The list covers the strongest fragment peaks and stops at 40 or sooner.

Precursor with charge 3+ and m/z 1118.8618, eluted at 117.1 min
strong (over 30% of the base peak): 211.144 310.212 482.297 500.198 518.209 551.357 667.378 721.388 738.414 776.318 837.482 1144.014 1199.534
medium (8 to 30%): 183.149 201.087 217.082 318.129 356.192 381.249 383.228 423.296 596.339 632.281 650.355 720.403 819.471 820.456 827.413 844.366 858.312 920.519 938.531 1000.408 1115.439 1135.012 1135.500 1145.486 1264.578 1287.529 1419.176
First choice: EATDTPIVIQPASATETTQLTADSHPSYHTDG (confidence 90%)
Modifications: none; Chemical formula: C142H220N38O56; Calculated mass: 3353.5535 Da; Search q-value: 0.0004; Organism: Homo sapiens; Specificity: one end was not made by the enzyme
Peak assignments:
1144.01: y22^2+
310.21: PIV internal
500.20: b5-18
776.32: y7
518.21: b5
551.36: PIVIQ internal
1199.53: y23-17^2+
1000.41: y9
1287.53: y12
318.13: TDT internal
423.30: PIVI internal
1419.18: y27^2+
1135.50: y22-17^2+
1264.58: y24^2+
201.09: b2
827.41: b8
1115.44: y10
1135.01: y22-18^2+

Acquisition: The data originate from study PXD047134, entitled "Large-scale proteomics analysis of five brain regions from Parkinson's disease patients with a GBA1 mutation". Sample from Homo sapiens. Tissue lysed in 5% SDS, S-Trap digestion with trypsin, nanoUPLC C18 (T3 HSS) 150 min gradient, Q Exactive HFX, data-dependent acquisition Top20. The sample: material: brain tissue; clinical group: idiopathic Parkinson's disease. The protein sample was treated with trypsin for digestion. Precursor fragmentation: HCD.